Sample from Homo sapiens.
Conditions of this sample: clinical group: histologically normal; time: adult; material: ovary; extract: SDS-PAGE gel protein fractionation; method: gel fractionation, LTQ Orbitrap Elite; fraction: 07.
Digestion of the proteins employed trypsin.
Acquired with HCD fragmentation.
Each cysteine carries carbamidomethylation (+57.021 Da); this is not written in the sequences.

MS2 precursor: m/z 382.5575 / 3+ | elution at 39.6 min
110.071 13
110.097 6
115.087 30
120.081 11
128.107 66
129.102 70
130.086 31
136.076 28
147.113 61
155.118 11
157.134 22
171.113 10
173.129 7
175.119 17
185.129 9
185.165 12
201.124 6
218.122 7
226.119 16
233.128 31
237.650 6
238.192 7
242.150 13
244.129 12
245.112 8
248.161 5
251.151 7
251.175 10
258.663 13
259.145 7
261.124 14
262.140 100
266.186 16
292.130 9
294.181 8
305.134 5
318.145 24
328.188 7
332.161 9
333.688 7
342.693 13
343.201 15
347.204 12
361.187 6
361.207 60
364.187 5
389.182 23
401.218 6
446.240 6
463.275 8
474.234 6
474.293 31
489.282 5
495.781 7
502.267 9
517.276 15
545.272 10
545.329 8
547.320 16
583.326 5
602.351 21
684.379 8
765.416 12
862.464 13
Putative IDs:
  [Acetyl]-LKPYGALVDK - 99%
PTMs: acetylation on the N-terminus
Molecular formula: C54H88N12O15
Calculated mass: 1144.6492 Da
Backbone bonds with an ion: 9 of 9
Measured neutral mass: 1144.651 Da
Order not fixed by the main ion series: none
Labelled peaks: 262.140 = y2, 129.102 = y1-H2O, 128.107 = a1, 147.113 = y1, 361.207 = y3, 233.128 = internal-PY-CO, 130.086 = y1-NH3, 474.293 = y4, 136.076 = Imm-Y, 318.145 = internal-PYG, 389.182 = internal-PYGA, 157.134 = internal-AL-CO, 602.351 = y6, 266.186 = b2-H2O, 343.201 = y3-H2O, 261.124 = internal-PY, 862.464 = y8, 242.150 = internal-GAL, 244.129 = y2-H2O, 765.416 = y7, 292.130 = internal-YGA, 502.267 = internal-PYGAL, 185.129 = internal-AL, 545.329 = y5, 245.112 = y2-NH3, 495.781 = y9++, 328.188 = internal-LVD, 446.240 = internal-KPYG, 237.650 = y4++, 583.326 = b5-H2O